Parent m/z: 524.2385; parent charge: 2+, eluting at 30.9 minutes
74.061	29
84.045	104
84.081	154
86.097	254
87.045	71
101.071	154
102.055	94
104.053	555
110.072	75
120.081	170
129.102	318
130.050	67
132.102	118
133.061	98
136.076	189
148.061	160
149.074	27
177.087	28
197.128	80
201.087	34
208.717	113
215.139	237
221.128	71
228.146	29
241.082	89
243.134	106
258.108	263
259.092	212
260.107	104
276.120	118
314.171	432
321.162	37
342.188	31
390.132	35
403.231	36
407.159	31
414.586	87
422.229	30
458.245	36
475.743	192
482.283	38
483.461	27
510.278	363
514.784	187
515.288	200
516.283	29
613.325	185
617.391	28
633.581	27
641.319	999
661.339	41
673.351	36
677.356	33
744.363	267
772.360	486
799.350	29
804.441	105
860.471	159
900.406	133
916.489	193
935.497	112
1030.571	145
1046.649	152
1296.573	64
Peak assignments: y1 at 148.061, y2 at 276.120, y3 at 407.159, b2 at 228.146, b3 at 342.188, b5 at 510.278, b6 at 641.319, b6^2+ at 321.162, b7 at 772.360, y1-H2O at 130.050, y2-H2O at 258.108, y2-NH3 at 259.092, y3-NH3 at 390.132, a5 at 482.283, a6 at 613.325, a7 at 744.363, Imm-E-H2O at 84.045, Imm-Q at 101.071, Imm-E at 102.055, Imm-M at 104.053
Proposed peptide: ARNPAMMQE
How sure: high
Chemical formula: C41H70N14O14S2
Monoisotopic mass: 1046.4637 Da
Mass error: -1.2 ppm
Explained intensity: 46%
Cleavages seen: 6 of 8
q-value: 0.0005
Residues whose order the peaks leave open: A1-R2, P4-A5

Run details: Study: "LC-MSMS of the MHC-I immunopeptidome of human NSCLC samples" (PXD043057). Organism: Homo sapiens. Conditions of this sample: material: lung tumor tissue; clinical group: non-small cell lung carcinoma; extract: MHC class I immunoprecipitation (W6/32), eluted peptides. The peptides were analyzed without enzymatic digestion. The spectra were recorded on orbitrap.